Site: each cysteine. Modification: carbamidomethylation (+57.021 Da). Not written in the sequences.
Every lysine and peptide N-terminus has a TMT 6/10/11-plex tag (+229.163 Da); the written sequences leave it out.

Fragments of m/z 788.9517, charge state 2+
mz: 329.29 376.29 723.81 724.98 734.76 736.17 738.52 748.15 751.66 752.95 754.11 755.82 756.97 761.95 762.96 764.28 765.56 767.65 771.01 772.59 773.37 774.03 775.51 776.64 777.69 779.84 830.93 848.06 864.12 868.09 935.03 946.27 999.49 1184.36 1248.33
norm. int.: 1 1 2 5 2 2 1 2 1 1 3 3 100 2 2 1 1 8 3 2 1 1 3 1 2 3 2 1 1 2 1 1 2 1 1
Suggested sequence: VAGLQM[+15.9949]TLTELR, probability 60%; or VADQQSTLEK, probability 5%
Another sequence also explains some of the peaks.
Assigned peaks, taking the likeliest candidate: 779.84 p-H2O^2+

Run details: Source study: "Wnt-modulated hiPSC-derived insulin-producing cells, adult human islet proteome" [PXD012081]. Organism(s): Homo sapiens. Digestion was done with trypsin. MS/MS on Orbitrap Fusion, fragmentation by CID. Fragments were measured at unit resolution, so match them within 0.5 m/z.